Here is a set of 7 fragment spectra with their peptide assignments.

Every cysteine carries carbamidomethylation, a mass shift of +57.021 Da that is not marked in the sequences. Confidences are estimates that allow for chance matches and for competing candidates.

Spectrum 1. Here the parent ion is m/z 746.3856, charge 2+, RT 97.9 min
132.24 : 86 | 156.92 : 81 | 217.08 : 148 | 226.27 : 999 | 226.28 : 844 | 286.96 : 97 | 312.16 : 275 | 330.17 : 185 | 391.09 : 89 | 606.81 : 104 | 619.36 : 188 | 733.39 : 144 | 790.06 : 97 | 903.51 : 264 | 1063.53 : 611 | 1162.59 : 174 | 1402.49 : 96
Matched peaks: 619.36: y5, 733.39: y6, 903.51: y8, 1063.53: y9, 1162.59: y10, 217.08: b2, 330.17: b3, 312.16: b3-H2O
Interpretation: DTLVCGINPFLSR (prob. 0.99)
Molecular formula: C65H106N18O20S
Calculated mass: 1490.7551 Da
Matched intensity: 44%
Protein match: Light-independent protochlorophyllide reductase subunit N (chlN, P29683)
Stretches of unproven order: D1-T2, G6-I7, P9-R13

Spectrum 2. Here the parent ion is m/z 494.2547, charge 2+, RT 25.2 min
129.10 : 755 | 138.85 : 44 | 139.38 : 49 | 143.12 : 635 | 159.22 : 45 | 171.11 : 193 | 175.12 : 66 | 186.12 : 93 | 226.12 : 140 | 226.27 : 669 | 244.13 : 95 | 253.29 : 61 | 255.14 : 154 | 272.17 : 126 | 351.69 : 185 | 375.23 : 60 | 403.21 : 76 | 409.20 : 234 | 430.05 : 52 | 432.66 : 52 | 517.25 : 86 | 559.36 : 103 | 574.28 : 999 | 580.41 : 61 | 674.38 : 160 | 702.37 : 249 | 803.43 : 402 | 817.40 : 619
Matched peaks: 175.12: y1, 272.17: y2, 403.21: y3, 517.25: y4, 574.28: y5, 702.37: y6, 351.69: y6²⁺, 817.40: y7, 409.20: y7²⁺, 171.11: b2, 255.14: y2-NH3, 143.12: a2, 186.12: int(KG), 244.13: int(DK)
Interpretation: GLDKGNMPR (prob. 0.99)
Molecular formula: C40H70N14O13S
Calculated mass: 986.4967 Da
Matched intensity: 59%
Stretches of unproven order: G1-L2

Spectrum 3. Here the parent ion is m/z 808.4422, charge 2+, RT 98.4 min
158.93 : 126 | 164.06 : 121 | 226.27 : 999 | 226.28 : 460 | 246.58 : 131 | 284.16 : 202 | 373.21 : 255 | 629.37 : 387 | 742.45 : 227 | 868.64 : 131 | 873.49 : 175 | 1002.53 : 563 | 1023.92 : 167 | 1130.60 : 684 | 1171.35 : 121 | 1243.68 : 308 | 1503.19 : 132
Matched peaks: 629.37: y6, 742.45: y7, 873.49: y8, 1002.53: y9, 1130.60: y10, 1243.68: y11, 373.21: b4, 284.16: b3-H2O
Interpretation: TSLALQEMIGGLQVR (prob. 0.90)
Molecular formula: C69H122N20O22S
Calculated mass: 1614.8763 Da
Matched intensity: 54%
Protein match: Uncharacterized protein (CHLRE_11g468050v5, A0A2K3D836)
Stretches of unproven order: T1-A4, G10-R15

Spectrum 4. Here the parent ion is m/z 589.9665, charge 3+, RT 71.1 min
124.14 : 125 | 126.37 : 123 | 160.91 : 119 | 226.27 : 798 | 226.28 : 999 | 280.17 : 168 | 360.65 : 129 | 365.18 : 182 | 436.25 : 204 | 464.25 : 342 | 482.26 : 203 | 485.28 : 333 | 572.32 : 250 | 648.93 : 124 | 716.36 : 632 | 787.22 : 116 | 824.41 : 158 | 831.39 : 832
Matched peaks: 485.28: y4, 572.32: y5, 716.36: y7, 831.39: y8, 482.26: b5, 824.41: b8, 365.18: b4-H2O, 464.25: b5-H2O
Interpretation: EPVGVIDNIDGSSPNVR (prob. 0.90)
Molecular formula: C74H122N22O28
Calculated mass: 1766.8799 Da
Matched intensity: 50%
Stretches of unproven order: E1-V5, I6-N8, G11-S12, P14-R17

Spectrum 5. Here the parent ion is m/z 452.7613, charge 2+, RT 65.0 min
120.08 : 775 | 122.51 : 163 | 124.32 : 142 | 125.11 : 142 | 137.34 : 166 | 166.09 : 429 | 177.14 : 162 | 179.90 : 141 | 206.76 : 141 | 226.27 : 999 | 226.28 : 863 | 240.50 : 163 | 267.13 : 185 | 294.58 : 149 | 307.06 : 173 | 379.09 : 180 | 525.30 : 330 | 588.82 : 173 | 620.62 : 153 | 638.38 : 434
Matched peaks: 166.09: y1, 267.13: y2, 525.30: b5, 638.38: b6, 120.08: immonium F
Interpretation: KPVAELTF (prob. 0.90)
Molecular formula: C43H69N9O12
Calculated mass: 903.5066 Da
Matched intensity: 36%
Protein match: Uncharacterized protein (CHLRE_01g027150v5, A0A2K3E6J0)
Stretches of unproven order: K1-E5

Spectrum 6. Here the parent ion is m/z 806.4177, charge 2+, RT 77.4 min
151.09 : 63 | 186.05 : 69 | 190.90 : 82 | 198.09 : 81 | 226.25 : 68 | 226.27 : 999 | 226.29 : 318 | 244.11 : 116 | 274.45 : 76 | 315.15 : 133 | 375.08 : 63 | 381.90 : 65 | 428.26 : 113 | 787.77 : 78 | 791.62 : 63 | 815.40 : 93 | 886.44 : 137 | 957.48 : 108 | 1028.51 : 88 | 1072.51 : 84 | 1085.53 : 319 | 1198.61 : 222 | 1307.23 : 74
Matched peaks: 428.26: y4, 815.40: y9, 886.44: y10, 957.48: y11, 1028.51: y12, 1085.53: y13, 1198.61: y14, 244.11: b2, 315.15: b3
Interpretation: GWAVLGAAAGGGSEPVGR (prob. 0.99)
Molecular formula: C70H110N22O22
Calculated mass: 1610.8165 Da
Matched intensity: 38%
Protein match: rRNA methyltransferase 1, mitochondrial (CHLRE_13g566150v5, A0A2K3CZB4)
Stretches of unproven order: G1-W2, G10-E14, P15-R18

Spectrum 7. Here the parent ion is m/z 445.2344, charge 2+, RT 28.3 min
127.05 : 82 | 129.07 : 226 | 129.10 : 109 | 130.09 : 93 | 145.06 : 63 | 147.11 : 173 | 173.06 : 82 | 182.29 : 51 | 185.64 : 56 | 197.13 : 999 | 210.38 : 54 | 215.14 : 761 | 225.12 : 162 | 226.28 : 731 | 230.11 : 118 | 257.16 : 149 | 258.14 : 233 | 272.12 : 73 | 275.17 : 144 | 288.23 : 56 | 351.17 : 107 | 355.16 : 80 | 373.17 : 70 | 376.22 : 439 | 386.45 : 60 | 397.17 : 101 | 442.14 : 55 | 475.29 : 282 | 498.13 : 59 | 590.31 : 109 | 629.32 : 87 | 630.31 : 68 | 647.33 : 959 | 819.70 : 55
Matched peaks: 147.11: y1, 275.17: y2, 376.22: y3, 475.29: y4, 590.31: y5, 647.33: y6, 129.10: y1-H2O, 130.09: y1-NH3, 257.16: y2-H2O, 258.14: y2-NH3, 629.32: y6-H2O, 630.31: y6-NH3, 225.12: b2-H2O, 397.17: b4-H2O, 215.14: a2, 145.06: int(GD-CO), 173.06: int(GD), 230.11: int(TQ), 272.12: int(GDV), 373.17: int(GDVT)
Interpretation: EIGDVTQK (prob. 0.99)
Molecular formula: C37H64N10O15
Calculated mass: 888.4553 Da
Matched intensity: 62%
Protein match: Small ribosomal subunit protein uS7c (rps7, P48267)
Stretches of unproven order: E1-I2

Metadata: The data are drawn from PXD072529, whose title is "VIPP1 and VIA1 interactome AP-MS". Species in the dataset: Synechocystis sp. PCC 6803 and Chlamydomonas reinhardtii. Digestion of the proteins employed trypsin. The peptide ions were fragmented by HCD.